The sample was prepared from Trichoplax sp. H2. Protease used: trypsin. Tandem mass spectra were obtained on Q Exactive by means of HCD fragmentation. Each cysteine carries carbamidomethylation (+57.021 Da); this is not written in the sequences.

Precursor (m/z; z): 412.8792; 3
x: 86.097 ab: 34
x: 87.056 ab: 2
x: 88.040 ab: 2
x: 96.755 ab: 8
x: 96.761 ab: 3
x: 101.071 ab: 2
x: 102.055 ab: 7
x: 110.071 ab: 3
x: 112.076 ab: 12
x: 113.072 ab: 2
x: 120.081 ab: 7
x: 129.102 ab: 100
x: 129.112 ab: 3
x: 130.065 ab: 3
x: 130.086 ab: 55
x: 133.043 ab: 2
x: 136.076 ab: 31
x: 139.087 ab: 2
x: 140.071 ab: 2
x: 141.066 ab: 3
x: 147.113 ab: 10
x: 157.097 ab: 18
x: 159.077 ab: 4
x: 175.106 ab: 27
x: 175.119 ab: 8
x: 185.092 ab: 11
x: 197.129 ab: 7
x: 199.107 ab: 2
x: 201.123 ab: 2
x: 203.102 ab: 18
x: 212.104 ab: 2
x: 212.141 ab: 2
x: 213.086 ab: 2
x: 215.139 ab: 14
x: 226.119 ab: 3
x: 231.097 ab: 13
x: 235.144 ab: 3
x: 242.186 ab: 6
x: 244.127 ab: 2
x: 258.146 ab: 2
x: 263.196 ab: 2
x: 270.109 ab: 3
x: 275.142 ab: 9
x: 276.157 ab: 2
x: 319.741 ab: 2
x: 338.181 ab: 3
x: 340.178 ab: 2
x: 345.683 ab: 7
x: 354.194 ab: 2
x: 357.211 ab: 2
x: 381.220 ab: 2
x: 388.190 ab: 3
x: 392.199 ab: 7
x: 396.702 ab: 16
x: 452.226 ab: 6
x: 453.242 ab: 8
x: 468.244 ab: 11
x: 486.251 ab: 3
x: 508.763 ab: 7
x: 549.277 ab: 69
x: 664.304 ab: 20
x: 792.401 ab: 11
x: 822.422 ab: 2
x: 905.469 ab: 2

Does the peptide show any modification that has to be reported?
The answer is no.

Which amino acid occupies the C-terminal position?
Arginine, symbol R.

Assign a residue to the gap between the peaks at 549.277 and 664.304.
Here the gap is 115.027, a match for aspartate (D) with its residue mass of 115.027.

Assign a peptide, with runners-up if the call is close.
TTEIKDPNYR (confidence 99%)

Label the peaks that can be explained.
86.097 imm(L/I) | 87.056 imm(N) | 88.040 imm(D) | 102.055 imm(E) | 129.112 imm(R) | 136.076 imm(Y) | 175.106 a2 | 175.119 y1 | 185.092 b2-H2O | 203.102 b2 | 212.104 int PN | 213.086 int DP | 231.097 int TE | 242.186 int IK | 244.127 int KD | 275.142 y4^2+ | 338.181 y2 | 357.211 int IKD | 388.190 y6-NH3^2+ | 396.702 y6^2+ | 452.226 y3 | 453.242 y7^2+ | 486.251 int EIKD | 508.763 y8-H2O^2+ | 549.277 y4 | 664.304 y5 | 792.401 y6 | 905.469 y7

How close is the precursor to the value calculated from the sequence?
Theoretical m/z = 412.8788, thus error = +0.9 ppm.